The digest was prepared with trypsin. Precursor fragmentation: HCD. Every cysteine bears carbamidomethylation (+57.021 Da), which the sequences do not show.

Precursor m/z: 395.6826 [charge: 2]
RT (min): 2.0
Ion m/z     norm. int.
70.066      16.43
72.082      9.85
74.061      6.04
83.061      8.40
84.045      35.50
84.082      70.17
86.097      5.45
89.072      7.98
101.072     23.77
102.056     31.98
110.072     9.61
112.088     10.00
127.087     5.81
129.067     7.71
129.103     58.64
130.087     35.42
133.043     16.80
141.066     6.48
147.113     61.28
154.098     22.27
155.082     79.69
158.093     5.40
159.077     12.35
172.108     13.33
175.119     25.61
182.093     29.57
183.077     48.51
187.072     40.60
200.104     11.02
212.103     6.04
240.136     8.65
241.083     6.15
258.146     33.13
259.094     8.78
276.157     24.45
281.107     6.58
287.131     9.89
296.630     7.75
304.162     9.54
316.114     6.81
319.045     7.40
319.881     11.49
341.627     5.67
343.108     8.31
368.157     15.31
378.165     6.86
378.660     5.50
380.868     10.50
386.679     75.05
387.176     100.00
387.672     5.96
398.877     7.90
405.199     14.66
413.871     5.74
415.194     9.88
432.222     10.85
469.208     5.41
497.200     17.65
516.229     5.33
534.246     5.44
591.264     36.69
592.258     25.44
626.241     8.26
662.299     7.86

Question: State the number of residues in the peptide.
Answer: 7 residues long.

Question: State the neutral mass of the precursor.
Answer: 789.351 Da [(m/z − 1.00728) × 2].

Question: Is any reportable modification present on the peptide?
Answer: Negative.

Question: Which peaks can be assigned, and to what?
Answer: 147.113 (y1 +K); 276.157 (y2 +E); 405.199 (y3 +E); 534.246 (y4 +E); 591.264 (y5 +G); 662.299 (y6 +A); 200.104 (b2 +QA); 129.103 (y1-18); 130.087 (y1-17); 258.146 (y2-18); 516.229 (y4-18); 287.131 (y5-18^2); 182.093 (b2-18); 183.077 (b2-17); 368.157 (b4-18); 497.200 (b5-18); 626.241 (b6-18); 101.072 (a1); 172.108 (a2); 386.679 (parent-18^2); 129.067 (internal-AG); 159.077 (internal-GE-28); 187.072 (internal-GE); 241.083 (internal-EE-18); 259.094 (internal-EE); 316.114 (internal-GEE); 84.045 (immonium E-18); 84.082 (immonium K-17); 102.056 (immonium E)

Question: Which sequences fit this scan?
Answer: QAGEEEK
Chance of being right: 99%